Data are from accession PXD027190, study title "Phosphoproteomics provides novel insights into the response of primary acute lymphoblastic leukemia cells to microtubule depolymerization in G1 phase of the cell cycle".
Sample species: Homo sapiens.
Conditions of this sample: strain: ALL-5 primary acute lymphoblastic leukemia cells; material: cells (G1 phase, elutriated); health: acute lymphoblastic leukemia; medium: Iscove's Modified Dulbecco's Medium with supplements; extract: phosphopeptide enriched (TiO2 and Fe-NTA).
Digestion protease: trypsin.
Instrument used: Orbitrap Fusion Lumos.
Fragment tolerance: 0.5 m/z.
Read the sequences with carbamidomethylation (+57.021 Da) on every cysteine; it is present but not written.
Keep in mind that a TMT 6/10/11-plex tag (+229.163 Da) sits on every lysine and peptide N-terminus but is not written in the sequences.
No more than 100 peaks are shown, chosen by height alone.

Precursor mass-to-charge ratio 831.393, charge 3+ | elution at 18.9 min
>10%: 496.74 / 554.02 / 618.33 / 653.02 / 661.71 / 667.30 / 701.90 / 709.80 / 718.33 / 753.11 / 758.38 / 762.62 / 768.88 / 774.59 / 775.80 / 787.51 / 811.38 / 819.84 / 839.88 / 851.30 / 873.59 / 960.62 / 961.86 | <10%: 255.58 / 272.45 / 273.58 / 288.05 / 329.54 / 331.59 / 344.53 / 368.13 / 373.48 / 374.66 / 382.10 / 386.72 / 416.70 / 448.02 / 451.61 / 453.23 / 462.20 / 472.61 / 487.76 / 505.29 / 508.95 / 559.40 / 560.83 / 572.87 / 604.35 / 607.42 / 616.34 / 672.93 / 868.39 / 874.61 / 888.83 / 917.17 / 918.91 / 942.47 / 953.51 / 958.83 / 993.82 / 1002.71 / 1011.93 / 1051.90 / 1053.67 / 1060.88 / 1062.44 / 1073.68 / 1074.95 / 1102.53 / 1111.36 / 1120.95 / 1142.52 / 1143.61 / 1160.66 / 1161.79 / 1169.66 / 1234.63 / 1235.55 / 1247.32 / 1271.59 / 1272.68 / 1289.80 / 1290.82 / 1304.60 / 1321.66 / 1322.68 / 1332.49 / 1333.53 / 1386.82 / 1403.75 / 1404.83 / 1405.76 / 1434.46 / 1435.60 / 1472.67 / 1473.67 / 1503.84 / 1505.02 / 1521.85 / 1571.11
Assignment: RTSSTCS(+79.97)NESLSVGGTSVTPR
Chance of being right: 40%
Lower-ranked matches: RTSS(+79.97)TCSNESLSVGGTSVTPR [20%]; RTS(+79.97)STCSNESLSVGGTSVTPR [20%]; RTSSTCSNES(+79.97)LSVGGTSVTPR [5%]
These differ only in where the modification sits.
Source protein: TBC1 domain family member 4 (TBC1D4, O60343); Residues: 748-768
Peak assignments (first sequence): y2 272.45, y3 373.48, y3 M+1 374.66, b7-H3PO4++ 496.74, y5 559.40, b10-H3PO4++ or b4 661.71, b11-H3PO4++ 718.33, b5 762.62, y8 774.59, b13-H3PO4++ 811.38, b14-H3PO4++ 839.88, b13-H2O++ 851.30, b15-H3PO4++ 868.39, y9 873.59, y9 M+1 874.61, b14++ 888.83, b16-H3PO4++ 918.91, y10 960.62, b18-H3PO4++ 1011.93, b18++ 1060.88, b19-H3PO4++ 1062.44, y11 1073.68, y12 1160.66, y12 M+1 1161.79, y14 1403.75, y14 M+1 1404.83, b12-H3PO4 1521.85